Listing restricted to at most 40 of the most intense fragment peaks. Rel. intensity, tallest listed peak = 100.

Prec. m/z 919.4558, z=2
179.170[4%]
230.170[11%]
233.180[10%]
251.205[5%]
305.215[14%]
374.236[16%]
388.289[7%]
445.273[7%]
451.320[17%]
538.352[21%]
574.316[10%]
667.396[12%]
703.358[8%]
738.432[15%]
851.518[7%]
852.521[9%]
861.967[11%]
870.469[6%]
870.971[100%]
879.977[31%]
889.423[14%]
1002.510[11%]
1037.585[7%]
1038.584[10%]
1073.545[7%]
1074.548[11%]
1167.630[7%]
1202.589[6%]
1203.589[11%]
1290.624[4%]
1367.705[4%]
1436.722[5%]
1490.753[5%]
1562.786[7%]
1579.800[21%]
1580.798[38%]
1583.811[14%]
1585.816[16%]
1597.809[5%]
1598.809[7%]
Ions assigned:
- 451.320: y1 +K[TMTpro]
- 538.352: y2 +S
- 667.396: y3 +E
- 738.432: y4 +A
- 851.518: y5 +L
- 1037.585: y7 +GE
- 445.273: b2-H3PO4
- 574.316: b3-H3PO4
- 703.358: b4-H3PO4
- 889.423: b6-H3PO4
- 1002.510: b7-H3PO4
- 1073.545: b8-H3PO4
- 1202.589: b9-H3PO4
- 870.469: p-H3PO4²⁺
- 305.215: intact tag
Sequence: [TMTpro]-S[Phospho]AEEGELAESK[TMTpro]
Chance of being right: 0.99
Chemical formula: C62[13C]14H127N14[15N]4O31P; Matched intensity: 30%; Species: Homo sapiens

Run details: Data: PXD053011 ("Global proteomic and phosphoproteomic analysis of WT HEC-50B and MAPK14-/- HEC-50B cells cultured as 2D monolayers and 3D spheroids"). The sample was prepared from Homo sapiens. Experimental condition: strain: HEC-50B; material: cells; time: 12 days culture; extract: phosphopeptides (Fe-NTA enrichment); mixed conditions: wild type and MAPK14 knockout, 2D monolayer and 3D spheroid; fraction: 3. The sample was digested using trypsin. The mass spectrometer used was Orbitrap Exploris 480, with HCD as the fragmentation method.